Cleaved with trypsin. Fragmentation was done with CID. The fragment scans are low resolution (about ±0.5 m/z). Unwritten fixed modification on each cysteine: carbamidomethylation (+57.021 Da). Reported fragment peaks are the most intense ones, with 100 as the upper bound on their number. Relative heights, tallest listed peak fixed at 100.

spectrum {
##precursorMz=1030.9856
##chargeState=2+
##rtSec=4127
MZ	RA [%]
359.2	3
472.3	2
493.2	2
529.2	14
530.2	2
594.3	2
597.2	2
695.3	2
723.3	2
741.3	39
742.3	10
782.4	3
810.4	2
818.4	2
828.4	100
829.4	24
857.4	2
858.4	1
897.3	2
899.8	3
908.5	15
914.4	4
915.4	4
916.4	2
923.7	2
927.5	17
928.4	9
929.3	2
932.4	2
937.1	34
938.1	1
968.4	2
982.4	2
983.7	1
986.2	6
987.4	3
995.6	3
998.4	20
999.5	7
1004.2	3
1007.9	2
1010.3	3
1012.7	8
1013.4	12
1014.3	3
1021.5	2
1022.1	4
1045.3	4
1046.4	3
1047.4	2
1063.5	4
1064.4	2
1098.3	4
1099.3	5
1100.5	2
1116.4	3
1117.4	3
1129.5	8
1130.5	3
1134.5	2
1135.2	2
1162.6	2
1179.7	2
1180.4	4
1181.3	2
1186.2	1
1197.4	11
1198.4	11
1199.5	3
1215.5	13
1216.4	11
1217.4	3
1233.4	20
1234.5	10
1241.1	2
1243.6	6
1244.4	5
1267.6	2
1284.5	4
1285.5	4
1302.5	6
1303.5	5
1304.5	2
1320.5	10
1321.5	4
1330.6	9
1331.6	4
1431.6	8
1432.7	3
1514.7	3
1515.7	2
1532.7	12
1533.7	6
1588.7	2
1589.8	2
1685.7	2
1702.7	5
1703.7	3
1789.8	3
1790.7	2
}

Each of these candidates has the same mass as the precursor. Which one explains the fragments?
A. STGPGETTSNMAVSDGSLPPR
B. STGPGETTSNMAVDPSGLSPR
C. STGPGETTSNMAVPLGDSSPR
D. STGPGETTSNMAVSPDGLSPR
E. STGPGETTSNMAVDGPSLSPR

Choose D, STGPGETTSNMAVSPDGLSPR. A count of matched b and y ions gives 20 for A, 22 for B, 20 for C, 24 for D and 22 for E.

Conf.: almost certain, 99%
Matched peaks: 359.2 y3; 529.2 b6 or y5; 723.3 y7-18; 741.3 y7; 742.3 y7+i; 828.4 y8; 829.4 y8+i; 908.5 y18^2; 914.4 b10-18; 915.4 b10-17; 916.4 b10-17+i; 927.5 y9; 928.4 y9+i; 932.4 b10; 937.1 y19^2; 998.4 y10; 999.5 y10+i; 1045.3 b11-18; 1063.5 b11; 1064.4 b11+i; 1116.4 b12-18; 1117.4 b12-17; 1129.5 y11; 1130.5 y11+i; 1134.5 b12; 1215.5 b13-18; 1216.4 b13-18+i; 1233.4 b13; 1234.5 b13+i; 1243.6 y12; 1244.4 y12+i; 1302.5 b14-18; 1320.5 b14; 1321.5 b14+i; 1330.6 y13; 1331.6 y13+i; 1431.6 y14; 1432.7 y14+i; 1532.7 y15; 1533.7 y15+i; 1702.7 b18; 1703.7 b18+i; 1789.8 b19; 1790.7 b19+i